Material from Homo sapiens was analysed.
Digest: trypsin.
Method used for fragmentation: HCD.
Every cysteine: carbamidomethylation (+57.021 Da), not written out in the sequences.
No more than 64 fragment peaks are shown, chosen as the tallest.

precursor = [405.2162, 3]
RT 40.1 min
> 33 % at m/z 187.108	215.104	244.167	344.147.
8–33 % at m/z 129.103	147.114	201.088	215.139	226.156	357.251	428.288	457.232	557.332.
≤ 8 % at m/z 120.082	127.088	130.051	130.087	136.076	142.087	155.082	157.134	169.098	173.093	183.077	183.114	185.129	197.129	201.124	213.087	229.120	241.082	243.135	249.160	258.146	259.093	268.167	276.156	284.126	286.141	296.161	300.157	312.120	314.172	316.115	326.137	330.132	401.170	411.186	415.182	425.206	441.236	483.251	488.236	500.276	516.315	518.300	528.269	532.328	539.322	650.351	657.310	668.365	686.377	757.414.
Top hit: DVELAEEALPK
Chance of being right: 0.99
Other possibilities: none found
PTMs: none | Monoisotopic mass: 1212.6238 Da | Precursor mass error: +2.5 ppm | Matched intensity: 87% | Bonds covered: 9 of 10
Fragment assignments: 129.103 [y1-18]; 130.087 [y1-17]; 147.114 [y1]; 157.134 [internal-LA-28]; 173.093 [internal-AE-28]; 183.077 [internal-AE-18]; 185.129 [internal-LA]; 187.108 [a2]; 201.088 [internal-AE]; 201.124 [internal-VE-28]; 215.104 [b2]; 215.139 [internal-EL-28]; 226.156 [y2-18]; 229.120 [internal-VE]; 241.082 [internal-EE-18]; 243.135 [internal-EL]; 244.167 [y2]; 259.093 [internal-EE]; 296.161 [internal-ELA-18]; 312.120 [internal-AEE-18]; 314.172 [internal-ELA]; 326.137 [b3-18]; 330.132 [internal-AEE]; 344.147 [b3]; 357.251 [y3]; 401.170 [internal-AEEA]; 428.288 [y4]; 457.232 [b4]; 500.276 [y9^2+]; 528.269 [b5]; 539.322 [y5-18]; 557.332 [y5]; 657.310 [b6]; 668.365 [y6-18]; 686.377 [y6]; 757.414 [y7]